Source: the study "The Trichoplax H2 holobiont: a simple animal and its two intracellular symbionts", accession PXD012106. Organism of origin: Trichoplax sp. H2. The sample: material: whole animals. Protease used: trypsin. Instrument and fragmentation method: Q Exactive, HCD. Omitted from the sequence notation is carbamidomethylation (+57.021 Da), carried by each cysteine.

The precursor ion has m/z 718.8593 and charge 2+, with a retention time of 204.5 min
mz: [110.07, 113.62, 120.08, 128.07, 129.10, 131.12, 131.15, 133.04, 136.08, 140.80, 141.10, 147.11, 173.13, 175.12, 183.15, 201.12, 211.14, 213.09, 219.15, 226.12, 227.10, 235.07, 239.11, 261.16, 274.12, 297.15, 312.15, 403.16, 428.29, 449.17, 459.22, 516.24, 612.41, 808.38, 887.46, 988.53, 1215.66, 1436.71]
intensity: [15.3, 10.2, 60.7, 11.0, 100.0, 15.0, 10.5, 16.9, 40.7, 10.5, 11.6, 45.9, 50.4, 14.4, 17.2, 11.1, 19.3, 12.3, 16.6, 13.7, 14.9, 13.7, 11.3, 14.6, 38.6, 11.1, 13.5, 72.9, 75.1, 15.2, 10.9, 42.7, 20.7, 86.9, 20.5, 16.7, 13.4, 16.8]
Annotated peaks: 147.11 = y1, 808.38 = y7, 274.12 = b2, 403.16 = b3, 516.24 = b4, 129.10 = y1-H2O, 1436.71 = parent, 120.08 = Imm-F, 133.04 = Imm-C(cam)
Best match: ICELIPDNTFSK [90%]
Modified residues: only the fixed ones
Matched intensity: 48%
Backbone bonds with an ion: 5 of 11
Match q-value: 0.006
From protein: Fatty acid synthase (TRIADDRAFT_34034, B3SDM5)